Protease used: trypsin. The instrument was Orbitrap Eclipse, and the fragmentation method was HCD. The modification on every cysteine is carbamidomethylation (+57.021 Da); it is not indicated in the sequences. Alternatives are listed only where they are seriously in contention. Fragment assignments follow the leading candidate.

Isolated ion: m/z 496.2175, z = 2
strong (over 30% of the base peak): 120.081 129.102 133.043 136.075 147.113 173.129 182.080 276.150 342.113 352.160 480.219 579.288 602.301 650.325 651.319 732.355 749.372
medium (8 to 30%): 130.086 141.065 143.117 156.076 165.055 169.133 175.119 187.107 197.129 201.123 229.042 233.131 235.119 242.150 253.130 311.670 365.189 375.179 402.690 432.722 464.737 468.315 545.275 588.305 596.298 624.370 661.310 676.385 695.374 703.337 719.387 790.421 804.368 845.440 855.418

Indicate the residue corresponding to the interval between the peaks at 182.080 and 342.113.
Observed difference: 160.033. Matching residue: cysteine (C) with carbamidomethylation. Residue mass: 160.031.

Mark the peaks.
579.288 = b(5), 133.043 = imm. C(cam), 480.219 = b(4), 136.075 = imm. Y, 650.325 = b(6), 182.080 = y(1), 352.160 = b(3), 342.113 = y(2), 187.107 = a(2)

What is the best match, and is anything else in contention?
DVHQVACY
Conf.: firm
Alternatives: none close

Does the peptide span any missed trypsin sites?
There are none.

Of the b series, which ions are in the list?
b3, b4, b5 and b6.